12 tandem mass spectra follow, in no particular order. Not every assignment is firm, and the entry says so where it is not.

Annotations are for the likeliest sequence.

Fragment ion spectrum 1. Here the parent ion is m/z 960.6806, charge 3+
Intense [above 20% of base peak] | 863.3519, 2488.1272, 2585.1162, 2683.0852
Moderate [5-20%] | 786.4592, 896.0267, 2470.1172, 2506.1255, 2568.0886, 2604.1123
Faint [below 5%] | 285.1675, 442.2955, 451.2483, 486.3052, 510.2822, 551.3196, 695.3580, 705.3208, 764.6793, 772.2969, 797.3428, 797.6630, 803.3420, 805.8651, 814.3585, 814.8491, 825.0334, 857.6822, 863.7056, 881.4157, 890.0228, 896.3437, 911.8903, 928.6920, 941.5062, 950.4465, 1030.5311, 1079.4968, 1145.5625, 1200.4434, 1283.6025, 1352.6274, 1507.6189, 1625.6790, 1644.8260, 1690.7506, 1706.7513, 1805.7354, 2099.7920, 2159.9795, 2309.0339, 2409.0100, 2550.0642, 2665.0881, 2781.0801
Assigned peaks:
mz,ion
486.3052,y4
786.4592,y7 +GSR
451.2483,y8++ +D
1030.5311,y9 +E
1145.5625,y10 +D
285.1675,b2 +RQ
510.2822,b4 +PQ
695.3580,b6 +GQ
881.4157,b8 +GE
950.4465,b9-H3PO4
1079.4968,b10-H3PO4
Match: RQPQGQGES[+79.9663]EGS[+79.9663]S[+79.9663]S[+79.9663]DEDGSRPLTR
Match confidence: 0.85
Could also be: nothing close
Bond coverage: 9 of 23 | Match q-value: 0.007 | From protein: Helicase SRCAP (SRCAP, Q6ZRS2) | Residues: 3042-3065 | Neutral mass: 2879.020 Da

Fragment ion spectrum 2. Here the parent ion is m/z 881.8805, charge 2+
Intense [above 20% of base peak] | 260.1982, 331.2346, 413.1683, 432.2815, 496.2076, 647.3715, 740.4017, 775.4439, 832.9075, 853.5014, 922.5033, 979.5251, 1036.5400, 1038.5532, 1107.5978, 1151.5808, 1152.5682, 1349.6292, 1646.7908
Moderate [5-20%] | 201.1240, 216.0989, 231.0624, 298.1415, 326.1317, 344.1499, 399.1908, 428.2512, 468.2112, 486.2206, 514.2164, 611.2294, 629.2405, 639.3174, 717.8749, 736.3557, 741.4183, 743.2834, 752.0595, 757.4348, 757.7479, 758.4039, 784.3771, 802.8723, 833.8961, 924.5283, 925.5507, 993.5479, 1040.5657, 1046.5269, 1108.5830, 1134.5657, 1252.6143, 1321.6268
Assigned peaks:
mz,ion
260.1982,y2 +IK
331.2346,y3 +A
432.2815,y4 +T
647.3715,y6 +SQ
775.4439,y7 +Q
922.5033,y8 +F
979.5251,y9 +G
1036.5400,y10 +G
1151.5808,y11 +N[+0.9840]
1252.6143,y12 +T
231.0624,b2 +DD
344.1499,b3 +L
757.4348,y7-H2O
758.4039,y7-NH3
1321.6268,y13-H3PO4
717.8749,y14-H3PO4++
326.1317,b3-H2O
413.1683,b4-H3PO4
514.2164,b5-H3PO4
629.2405,b6-H3PO4
743.2834,b8-H3PO4
832.9075,prec-H3PO4++
216.0989,int QS
Match: DDLS[+79.9663]TN[+0.9840]GGFQSQTAIK
Match confidence: 0.90
Could also be: nothing close
Bond coverage: 12 of 15 | From protein: Dedicator of cytokinesis protein 10 (DOCK10, Q96BY6) | Residues: 1238-1253 | Neutral mass: 1761.746 Da

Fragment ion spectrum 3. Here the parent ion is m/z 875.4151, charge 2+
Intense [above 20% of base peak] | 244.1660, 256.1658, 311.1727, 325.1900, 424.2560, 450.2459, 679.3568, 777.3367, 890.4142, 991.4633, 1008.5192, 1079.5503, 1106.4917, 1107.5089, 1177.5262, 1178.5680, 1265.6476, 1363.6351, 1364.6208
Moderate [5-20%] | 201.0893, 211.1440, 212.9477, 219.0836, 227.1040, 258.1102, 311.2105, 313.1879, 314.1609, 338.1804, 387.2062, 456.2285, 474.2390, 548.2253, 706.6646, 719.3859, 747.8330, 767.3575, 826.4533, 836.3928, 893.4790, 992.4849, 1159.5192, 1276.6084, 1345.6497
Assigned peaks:
mz,ion
244.1660,y2 +PK
548.2253,y4 +HS[+79.9663]
777.3367,y7 +GTA
890.4142,y8 +L
991.4633,y9 +T
1106.4917,y10 +D
1177.5262,y11 +A
1276.6084,y12 +V
1363.6351,y13 +S
747.8330,y14++ +M
256.1658,b3 +AAL
387.2062,b4 +M
474.2390,b5 +S
313.1879,y3-H3PO4
450.2459,y4-H3PO4
679.3568,y7-H3PO4
893.4790,y9-H3PO4
1008.5192,y10-H3PO4
1079.5503,y11-H3PO4
1159.5192,y11-H2O
1265.6476,y13-H3PO4
456.2285,b5-H2O
Match: AALMSVADTLGTAHS[+79.9663]PK
Match confidence: 0.99
Could also be: nothing close
Bond coverage: 10 of 16 | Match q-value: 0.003 | From protein: Probable E3 ubiquitin-protein ligase IRF2BPL (IRF2BPL, Q9H1B7) | Residues: 625-641 | Neutral mass: 1748.816 Da

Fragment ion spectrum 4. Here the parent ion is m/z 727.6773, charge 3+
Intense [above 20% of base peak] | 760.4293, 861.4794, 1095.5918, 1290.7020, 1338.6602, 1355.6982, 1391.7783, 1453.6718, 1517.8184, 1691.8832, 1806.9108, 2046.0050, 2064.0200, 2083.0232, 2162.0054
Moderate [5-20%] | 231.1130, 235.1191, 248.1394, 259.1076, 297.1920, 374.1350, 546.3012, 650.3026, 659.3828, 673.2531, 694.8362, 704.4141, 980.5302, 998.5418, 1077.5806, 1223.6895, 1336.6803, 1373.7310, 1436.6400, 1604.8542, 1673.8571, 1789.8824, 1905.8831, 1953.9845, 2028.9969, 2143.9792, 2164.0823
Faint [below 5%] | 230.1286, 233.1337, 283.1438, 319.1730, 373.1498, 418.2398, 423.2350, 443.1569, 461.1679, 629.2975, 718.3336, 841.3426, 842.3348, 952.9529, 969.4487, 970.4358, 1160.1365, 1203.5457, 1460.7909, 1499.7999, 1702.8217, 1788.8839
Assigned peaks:
mz,ion
319.1730,y3 +SGR
418.2398,y4 +V
546.3012,y5 +Q
659.3828,y6 +L
760.4293,y7 +T
861.4794,y8 +T
998.5418,y9 +H
1095.5918,y10 +P
1223.6895,y11 +K
1391.7783,y13 +PA
1702.8217,y16 +SGS[+79.9663]
1789.8824,y17 +S
952.9529,y18++ +D
980.5302,y9-H2O
1077.5806,y10-H2O
1460.7909,y14-H3PO4
1517.8184,y15-H3PO4
1604.8542,y16-H3PO4
1691.8832,y17-H3PO4
1806.9108,y18-H3PO4
1953.9845,y19-H3PO4
259.1076,b2-NH3
373.1498,b3-H2O
374.1350,b3-NH3
461.1679,b4-NH3
248.1394,a2
235.1191,int PH
297.1920,int PAK
Match: QFDSSGS[+79.9663]PAKPHTTLQVSGR picked at isotope +1
Match confidence: 0.95
Could also be: QFDSS[+79.9663]GSPAKPHTTLQVSGR picked at isotope +1 [0.05]
The site of the modification is ambiguous.
Bond coverage: 13 of 19 | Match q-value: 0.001 | From protein: Partner and localizer of BRCA2 (PALB2, Q86YC2) | Residues: 775-794 | Neutral mass: 2180.010 Da (M+1 peak)

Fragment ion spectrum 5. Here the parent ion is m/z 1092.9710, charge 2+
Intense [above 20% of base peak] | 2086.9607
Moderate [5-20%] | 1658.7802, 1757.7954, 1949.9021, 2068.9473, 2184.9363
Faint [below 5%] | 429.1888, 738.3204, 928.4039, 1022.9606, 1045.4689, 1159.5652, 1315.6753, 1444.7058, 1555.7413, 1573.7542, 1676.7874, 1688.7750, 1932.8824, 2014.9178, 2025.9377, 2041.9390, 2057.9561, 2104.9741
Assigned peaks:
mz,ion
429.1888,y3 +WSH
738.3204,y6 +PPD
1159.5652,y10
1315.6753,y11 +R
1444.7058,y12 +E
1573.7542,y13 +E
1688.7750,y14 +D
1555.7413,y13-H2O
1757.7954,y15-H2O
928.4039,b8-H3PO4
1658.7802,b15-H3PO4
2184.9363,prec
Match: T[+79.9663]LDSDEERPRPAPPDWSH
Match confidence: 0.75
Could also be: TLDS[+79.9663]DEERPRPAPPDWSH [0.15]
The site of the modification is ambiguous.
From protein: HIRA-interacting protein 3 (HIRIP3, Q9BW71) | Residues: 527-544 | Neutral mass: 2183.927 Da

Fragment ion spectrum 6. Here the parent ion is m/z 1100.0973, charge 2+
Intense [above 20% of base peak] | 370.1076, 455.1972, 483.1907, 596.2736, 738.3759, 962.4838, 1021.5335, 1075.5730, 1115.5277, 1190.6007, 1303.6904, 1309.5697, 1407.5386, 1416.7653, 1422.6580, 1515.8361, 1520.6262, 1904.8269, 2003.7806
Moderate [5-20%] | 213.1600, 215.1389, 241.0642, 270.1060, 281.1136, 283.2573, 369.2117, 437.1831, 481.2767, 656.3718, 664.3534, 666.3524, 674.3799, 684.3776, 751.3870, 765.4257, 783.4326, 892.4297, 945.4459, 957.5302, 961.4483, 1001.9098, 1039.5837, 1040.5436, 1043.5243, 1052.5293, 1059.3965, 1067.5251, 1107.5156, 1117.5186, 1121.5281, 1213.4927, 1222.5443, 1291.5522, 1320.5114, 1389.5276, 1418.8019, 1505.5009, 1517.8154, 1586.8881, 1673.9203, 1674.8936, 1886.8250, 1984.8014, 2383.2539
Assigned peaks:
mz,ion
664.3534,y7
751.3870,y8 +S
962.4838,y10 +PN
1075.5730,y11 +L
1190.6007,y12 +D
1303.6904,y13 +L
1416.7653,y14 +L
1515.8361,y15 +V
1586.8881,y16 +A
1673.9203,y17 +S
213.1600,b2 +LV
684.3776,b8
783.4326,b9 +V
945.4459,y10-NH3
666.3524,b8-H2O
765.4257,b9-H2O
1517.8154,b16-H2O
656.3718,a8
Match: LVGQGASAVLLDLPNSGGEAQAK[+4.0251]
Match confidence: 0.99
Could also be: nothing close
Bond coverage: 11 of 22 | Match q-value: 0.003 | From protein: 3-hydroxyacyl-CoA dehydrogenase type-2 (HSD17B10, Q99714) | Residues: 30-52 | Neutral mass: 2198.180 Da

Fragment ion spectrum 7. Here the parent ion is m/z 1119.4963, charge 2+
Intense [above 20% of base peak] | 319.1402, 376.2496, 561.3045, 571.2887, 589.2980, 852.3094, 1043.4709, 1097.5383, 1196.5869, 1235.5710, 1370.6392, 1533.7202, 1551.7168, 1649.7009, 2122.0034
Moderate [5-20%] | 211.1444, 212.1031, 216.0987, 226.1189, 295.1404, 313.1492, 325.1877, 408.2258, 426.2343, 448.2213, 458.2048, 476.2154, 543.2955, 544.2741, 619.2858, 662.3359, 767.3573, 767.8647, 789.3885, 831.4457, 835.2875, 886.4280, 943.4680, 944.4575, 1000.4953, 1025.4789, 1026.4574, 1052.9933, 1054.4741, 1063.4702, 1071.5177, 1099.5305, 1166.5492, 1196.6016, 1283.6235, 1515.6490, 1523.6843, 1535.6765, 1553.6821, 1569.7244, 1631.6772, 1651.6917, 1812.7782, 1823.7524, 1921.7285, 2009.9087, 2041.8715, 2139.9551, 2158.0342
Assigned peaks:
mz,ion
319.1402,y2 +HY
619.2858,y6
789.3885,y8 +GL
943.4680,y10 +PG
1000.4953,y11 +G
1097.5383,y12 +P
1649.7009,y17
1812.7782,y18 +Y
211.1444,b2 +LP
325.1877,b3 +N
426.2343,b4 +T
589.2980,b5 +Y
1166.5492,y13-H3PO4
1551.7168,y17-H3PO4
1631.6772,y17-H2O
408.2258,b4-H2O
571.2887,b5-H2O
1043.4709,b10-H3PO4
561.3045,a5
212.1031,int PN
216.0987,int NT
295.1404,int PNT-H2O
313.1492,int PNT
476.2154,int PNTY
Match: LPNTYPNSSS[+79.9663]PGPGGLGGSVHY
Match confidence: 0.80
Could also be: LPNTYPNSS[+79.9663]SPGPGGLGGSVHY [0.10]; LPNTYPNS[+79.9663]SSPGPGGLGGSVHY [0.10]
The site of the modification is ambiguous.
From protein: Dedicator of cytokinesis protein 7 (DOCK7, Q96N67) | Residues: 855-876 | Neutral mass: 2236.978 Da

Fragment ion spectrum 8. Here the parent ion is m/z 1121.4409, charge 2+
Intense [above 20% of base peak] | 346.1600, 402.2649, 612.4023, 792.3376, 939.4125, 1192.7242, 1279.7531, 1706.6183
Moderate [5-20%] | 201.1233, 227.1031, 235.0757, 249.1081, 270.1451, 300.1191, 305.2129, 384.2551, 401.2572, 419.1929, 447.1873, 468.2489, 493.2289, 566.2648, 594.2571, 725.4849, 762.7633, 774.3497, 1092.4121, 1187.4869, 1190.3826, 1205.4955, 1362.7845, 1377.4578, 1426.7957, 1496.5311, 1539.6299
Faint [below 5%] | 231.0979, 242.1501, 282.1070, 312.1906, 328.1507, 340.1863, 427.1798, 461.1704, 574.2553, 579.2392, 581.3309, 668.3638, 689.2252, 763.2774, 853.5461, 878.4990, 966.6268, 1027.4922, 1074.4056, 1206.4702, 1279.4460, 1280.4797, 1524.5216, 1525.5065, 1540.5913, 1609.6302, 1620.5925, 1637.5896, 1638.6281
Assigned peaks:
mz,ion
249.1081,y2 +TE
346.1600,y3 +P
493.2289,y4 +F
792.3376,y7 +PSD
939.4125,y8 +F
579.2392,b5
1190.3826,b10
231.0979,y2-H2O
328.1507,y3-H2O
763.2774,b7-H3PO4
1092.4121,b10-H3PO4
1205.4955,b11-H3PO4
282.1070,int PSD-H2O
300.1191,int PSD
447.1873,int FPSD
Match: TSFDQDS[+79.9663]DVDIFPSDFPTE
Match confidence: 0.90
Could also be: nothing close
Bond coverage: 7 of 18 | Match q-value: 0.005 | From protein: DNA topoisomerase 2-beta (TOP2B, Q02880) | Residues: 1575-1593 | Neutral mass: 2240.867 Da

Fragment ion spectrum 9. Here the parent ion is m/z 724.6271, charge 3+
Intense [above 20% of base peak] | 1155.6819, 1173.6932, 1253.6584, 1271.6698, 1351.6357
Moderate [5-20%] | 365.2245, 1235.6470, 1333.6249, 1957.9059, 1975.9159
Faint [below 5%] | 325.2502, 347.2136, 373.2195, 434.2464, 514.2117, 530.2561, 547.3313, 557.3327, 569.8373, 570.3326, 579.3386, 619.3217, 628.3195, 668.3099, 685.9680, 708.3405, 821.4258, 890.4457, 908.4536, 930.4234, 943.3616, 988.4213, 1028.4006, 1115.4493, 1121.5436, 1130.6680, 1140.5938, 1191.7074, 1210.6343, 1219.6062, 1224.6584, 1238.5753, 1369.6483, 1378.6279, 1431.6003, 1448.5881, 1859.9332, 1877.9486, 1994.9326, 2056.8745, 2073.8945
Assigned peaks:
mz,ion
530.2561,y4
1115.4493,y9
943.3616,b8
Match: ARPS[+79.9663]PGHC[+57.0215]LPEDEDPEER picked at isotope +1
Match confidence: 0.40
Could also be: nothing close
Neutral mass: 2170.859 Da (M+1 peak)

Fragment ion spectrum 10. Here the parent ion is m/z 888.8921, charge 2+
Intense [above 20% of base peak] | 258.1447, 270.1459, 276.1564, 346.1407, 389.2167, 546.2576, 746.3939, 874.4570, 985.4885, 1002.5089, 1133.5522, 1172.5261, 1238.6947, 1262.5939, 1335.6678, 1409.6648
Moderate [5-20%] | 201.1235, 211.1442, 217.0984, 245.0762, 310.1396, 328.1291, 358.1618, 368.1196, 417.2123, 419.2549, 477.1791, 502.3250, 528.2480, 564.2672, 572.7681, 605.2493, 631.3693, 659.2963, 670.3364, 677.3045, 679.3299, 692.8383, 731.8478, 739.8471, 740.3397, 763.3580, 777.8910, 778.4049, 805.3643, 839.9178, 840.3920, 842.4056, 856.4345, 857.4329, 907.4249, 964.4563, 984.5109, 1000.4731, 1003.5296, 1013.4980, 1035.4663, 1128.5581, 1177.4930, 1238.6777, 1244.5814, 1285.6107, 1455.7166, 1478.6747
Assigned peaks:
mz,ion
276.1564,y2 +EK
502.3250,y4 +LI
631.3693,y5 +E
746.3939,y6 +D
874.4570,y7 +Q
1002.5089,y8 +Q
1133.5522,y9 +M
1262.5939,y10 +E
1409.6648,y11 +F
201.1235,b2 +SL
368.1196,b3 +S[+79.9663]
258.1447,y2-H2O
856.4345,y7-H2O
857.4329,y7-NH3
984.5109,y8-H2O
985.4885,y8-NH3
1244.5814,y10-H2O
1478.6747,y12-H3PO4
739.8471,y12-H3PO4++
270.1459,b3-H3PO4
417.2123,b4-H3PO4
546.2576,b5-H3PO4
677.3045,b6-H3PO4
805.3643,b7-H3PO4
1177.4930,b10-H3PO4
245.0762,int DE
358.1618,int DEL
Match: SLS[+79.9663]FEMQQDELIEK
Match confidence: 0.99
Could also be: nothing close
Bond coverage: 10 of 13 | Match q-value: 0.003 | From protein: Influenza virus NS1A-binding protein (IVNS1ABP, Q9Y6Y0) | Residues: 336-349 | Neutral mass: 1775.770 Da

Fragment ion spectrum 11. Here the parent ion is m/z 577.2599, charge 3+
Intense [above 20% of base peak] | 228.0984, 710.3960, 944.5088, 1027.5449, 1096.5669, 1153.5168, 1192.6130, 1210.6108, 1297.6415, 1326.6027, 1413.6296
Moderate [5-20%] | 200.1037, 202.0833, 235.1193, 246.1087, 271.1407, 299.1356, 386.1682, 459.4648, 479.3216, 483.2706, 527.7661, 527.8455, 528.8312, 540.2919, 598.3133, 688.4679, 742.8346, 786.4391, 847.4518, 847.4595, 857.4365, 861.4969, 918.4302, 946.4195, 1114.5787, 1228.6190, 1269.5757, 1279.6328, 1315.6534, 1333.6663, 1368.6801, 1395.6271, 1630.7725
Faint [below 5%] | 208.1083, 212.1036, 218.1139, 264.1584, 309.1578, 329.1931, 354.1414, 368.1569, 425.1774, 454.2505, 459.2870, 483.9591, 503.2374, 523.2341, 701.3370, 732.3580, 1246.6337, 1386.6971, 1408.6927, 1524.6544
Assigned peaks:
mz,ion
329.1931,y3 +PGR
483.2706,y5 +PG
540.2919,y6 +G
710.3960,y8 +LG
847.4518,y9 +H
944.5088,y10 +P
1269.5757,y13 +GST[+79.9663]
1326.6027,y14 +G
1413.6296,y15 +S
742.8346,y16++ +A
246.1087,b3 +SGT
1027.5449,y11-H3PO4
1114.5787,y12-H3PO4
1228.6190,y14-H3PO4
1315.6534,y15-H3PO4
1395.6271,y15-H2O
1386.6971,y16-H3PO4
228.0984,b3-H2O
299.1356,b4-H2O
386.1682,b5-H2O
218.1139,a3
202.0833,int SGG
212.1036,int GGP
235.1193,int PH
309.1578,int GPGP
Match: SGTASGGST[+79.9663]PHLGGPGPGR
Match confidence: 0.90
Could also be: SGTASGGS[+79.9663]TPHLGGPGPGR [0.05]
The site of the modification is ambiguous.
Bond coverage: 10 of 18 | From protein: B-cell lymphoma/leukemia 11B (BCL11B, Q9C0K0) | Residues: 768-786 | Neutral mass: 1728.758 Da

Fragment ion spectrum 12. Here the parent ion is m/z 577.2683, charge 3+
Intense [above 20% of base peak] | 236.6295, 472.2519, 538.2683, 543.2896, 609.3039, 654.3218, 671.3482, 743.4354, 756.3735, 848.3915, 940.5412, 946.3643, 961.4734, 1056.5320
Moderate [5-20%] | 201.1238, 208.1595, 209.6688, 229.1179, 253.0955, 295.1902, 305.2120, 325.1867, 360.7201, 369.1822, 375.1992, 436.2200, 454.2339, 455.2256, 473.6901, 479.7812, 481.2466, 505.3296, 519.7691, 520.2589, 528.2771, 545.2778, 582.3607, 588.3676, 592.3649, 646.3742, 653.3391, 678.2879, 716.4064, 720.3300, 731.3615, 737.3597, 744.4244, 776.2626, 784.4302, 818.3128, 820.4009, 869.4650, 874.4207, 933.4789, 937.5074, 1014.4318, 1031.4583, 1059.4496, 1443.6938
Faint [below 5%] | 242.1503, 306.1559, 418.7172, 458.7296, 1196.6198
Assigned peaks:
mz,ion
375.1992,y3 +AER
472.2519,y4 +P
236.6295,y4++
543.2896,y5 +A
671.3482,y6 +Q
784.4302,y7 +L
818.3128,b7
946.3643,b8 +Q
473.6901,b8++
1059.4496,b9 +L
455.2256,y4-NH3
653.3391,y6-H2O
654.3218,y6-NH3
731.3615,y13-H3PO4++
720.3300,b7-H3PO4
848.3915,b8-H3PO4
961.4734,b9-H3PO4
481.2466,b9-H3PO4++
1031.4583,a9
242.1503,int QL
Match: AVS[+79.9663]VHEDQLQAPAER
Match confidence: 0.99
Could also be: nothing close
Bond coverage: 6 of 14 | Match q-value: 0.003 | From protein: Capping protein, Arp2/3 and myosin-I linker protein 2 (CARMIL2, Q6F5E8) | Residues: 1360-1374 | Neutral mass: 1728.783 Da

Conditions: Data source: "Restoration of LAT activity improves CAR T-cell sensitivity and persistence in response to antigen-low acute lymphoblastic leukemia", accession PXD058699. The sample analysed here came from Homo sapiens. Proteolysis: trypsin. Mass spectrometer used: Q Exactive HF-X. Fragment peaks have been charge-reduced to 1+ wherever their charge could be determined.